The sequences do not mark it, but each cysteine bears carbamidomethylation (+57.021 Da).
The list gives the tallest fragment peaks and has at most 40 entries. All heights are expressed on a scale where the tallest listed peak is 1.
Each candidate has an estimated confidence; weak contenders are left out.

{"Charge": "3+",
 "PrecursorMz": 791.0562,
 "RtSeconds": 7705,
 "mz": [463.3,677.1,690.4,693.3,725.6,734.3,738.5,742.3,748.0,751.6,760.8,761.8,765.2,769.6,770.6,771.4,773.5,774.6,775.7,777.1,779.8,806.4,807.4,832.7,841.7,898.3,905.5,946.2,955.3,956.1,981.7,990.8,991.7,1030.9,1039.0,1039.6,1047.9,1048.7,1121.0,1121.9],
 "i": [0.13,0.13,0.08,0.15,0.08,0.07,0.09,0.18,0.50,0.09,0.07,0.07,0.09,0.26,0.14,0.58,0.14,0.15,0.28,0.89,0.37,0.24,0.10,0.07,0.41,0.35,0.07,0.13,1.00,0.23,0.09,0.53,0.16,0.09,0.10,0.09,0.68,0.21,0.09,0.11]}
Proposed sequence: (+43.01)-SFNANLDTLYRQVIMDHYK
Estimated probability: 0.75
Next best: n/a
Observed mass: 2370.147 Da
Peak assignments: 955.3 (y15²⁺) | 1047.9 (y17²⁺) | 990.8 (y16²⁺) | 748.0 (y18³⁺) | 841.7 (y13²⁺) | 898.3 (y14²⁺) | 806.4 (y6) | 774.6 (b13-H2O²⁺) | 693.3 (y5) | 946.2 (y15-H2O²⁺) | 463.3 (b4) | 677.1 (y10²⁺) | 807.4 (y6 iso1) | 1121.0 (y18²⁺) | 981.7 (y16-H2O²⁺) | 690.4 (b6) | 734.3 (b12²⁺) | 832.7 (y13-H2O²⁺)

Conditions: Taxon: Bacillus subtilis subsp. subtilis str. 168. Conditions of this sample: strain: 168 trp+; material: cells; extract: Lys-C digest; method: LTQ Orbitrap Elite, CID. Note that fragmentation was by CID. Fragments were measured at unit resolution, so match them within 0.5 m/z.